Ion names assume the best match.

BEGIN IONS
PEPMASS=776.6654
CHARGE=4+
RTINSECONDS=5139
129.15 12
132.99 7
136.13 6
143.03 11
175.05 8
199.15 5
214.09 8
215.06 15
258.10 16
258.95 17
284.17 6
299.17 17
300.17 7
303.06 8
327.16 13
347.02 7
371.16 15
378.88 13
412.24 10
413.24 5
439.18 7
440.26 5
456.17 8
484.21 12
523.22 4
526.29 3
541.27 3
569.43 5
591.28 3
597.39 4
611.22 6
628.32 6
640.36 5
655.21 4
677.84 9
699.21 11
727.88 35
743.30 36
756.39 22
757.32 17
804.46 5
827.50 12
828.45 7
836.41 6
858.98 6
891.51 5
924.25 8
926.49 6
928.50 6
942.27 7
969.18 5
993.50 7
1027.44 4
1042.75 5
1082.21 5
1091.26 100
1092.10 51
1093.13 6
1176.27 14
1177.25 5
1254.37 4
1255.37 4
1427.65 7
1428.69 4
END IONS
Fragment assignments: b2 = 129.15, imm Y = 136.13, y1 = 175.05, b3 = 258.10, b6++ = 299.17, b4 = 371.16, y6++ = 378.88, a5 = 456.17, b5 = 484.21, b6 = 597.39, y19+++ = 727.88, y6 = 756.39, y7 = 827.50, y7 13C = 828.45, y8 = 926.49, y16++ = 928.50, y18++ = 1042.75, y19-H2O++ = 1082.21, y19++ = 1091.26, y21++ = 1176.27, y23++ = 1254.37, y13 = 1427.65, y13 13C = 1428.69
Best candidate: AGELLLGVGIPVEQHYGPMSEVAPGWKLR
Reliability: 99%
Monoisotopic mass: 3102.6325 Da
Error: +0.0 ppm
Neutral mass: 3102.632 Da
Stretches of unproven order: A1-G2, G7-V8, G9-I10, V12-E13, Q14-Y16, G17-E21, P24-L28

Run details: Proteins were proteolysed with trypsin. The peptide ions were fragmented by HCD; the mass spectrometer was Orbitrap Fusion. MS2 resolution: low (0.5 m/z tolerance).